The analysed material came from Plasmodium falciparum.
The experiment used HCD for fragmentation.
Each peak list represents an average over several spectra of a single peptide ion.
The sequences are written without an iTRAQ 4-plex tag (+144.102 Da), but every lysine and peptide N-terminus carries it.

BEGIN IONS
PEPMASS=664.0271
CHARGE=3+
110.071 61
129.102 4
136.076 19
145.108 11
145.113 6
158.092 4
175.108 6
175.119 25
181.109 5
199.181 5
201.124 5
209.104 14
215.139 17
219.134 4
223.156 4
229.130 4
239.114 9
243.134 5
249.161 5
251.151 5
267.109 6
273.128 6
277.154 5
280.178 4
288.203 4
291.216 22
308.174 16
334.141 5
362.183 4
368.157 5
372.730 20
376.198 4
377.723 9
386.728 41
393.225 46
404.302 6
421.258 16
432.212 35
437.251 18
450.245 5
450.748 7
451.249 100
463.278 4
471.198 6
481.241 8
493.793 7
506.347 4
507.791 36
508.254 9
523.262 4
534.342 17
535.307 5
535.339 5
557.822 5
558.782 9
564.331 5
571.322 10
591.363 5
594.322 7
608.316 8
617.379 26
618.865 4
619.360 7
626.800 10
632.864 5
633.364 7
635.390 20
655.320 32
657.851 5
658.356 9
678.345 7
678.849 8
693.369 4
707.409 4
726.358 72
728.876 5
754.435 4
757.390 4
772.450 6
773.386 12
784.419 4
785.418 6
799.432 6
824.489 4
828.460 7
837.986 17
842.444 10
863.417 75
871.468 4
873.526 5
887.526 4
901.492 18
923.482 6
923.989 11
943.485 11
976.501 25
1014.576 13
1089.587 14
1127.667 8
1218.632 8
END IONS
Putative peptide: YILTHELIHAFDFAR
Posterior probability: 99%
Could also be: none in contention
Matched intensity: 74%; Stretches of unproven order: F13-A14
What each peak is: 110.071 [immonium H], 136.076 [immonium Y], 145.108 [tag ion], 158.092 [y1-NH3], 175.119 [y1], 181.109 [internal-HA-CO], 209.104 [internal-HA], 215.139 [internal-LT], 223.156 [internal-IH-CO], 229.130 [y2-NH3], 239.114 [internal-TH], 243.134 [internal-EL], 251.151 [internal-IH], 267.109 [internal-HE], 280.178 [a1], 308.174 [b1], 334.141 [internal-AFD], 368.157 [internal-THE], 376.198 [y3-NH3], 377.723 [b5-H2O^2], 386.728 [b5^2], 393.225 [y3], 421.258 [b2], 432.212 [y7^2], 451.249 [b6^2], 471.198 [internal-HAFD], 481.241 [internal-LTHE], 506.347 [a3], 507.791 [b7^2], 508.254 [y4], 534.342 [b3], 535.339 [b3 13C], 564.331 [b8^2], 617.379 [b4-H2O], 632.864 [b9^2], 633.364 [b9^2 13C], 635.390 [b4], 655.320 [y5], 658.356 [prec-NH3^3], 678.345 [y11^2], 678.849 [y11^2 13C], 726.358 [y6], 728.876 [y12^2], 754.435 [b5-H2O], 772.450 [b5], 785.418 [y13^2], 799.432 [b12^2], 863.417 [y7], 901.492 [b6], 976.501 [y8], 1014.576 [b7], 1089.587 [y9], 1127.667 [b8], 1218.632 [y10]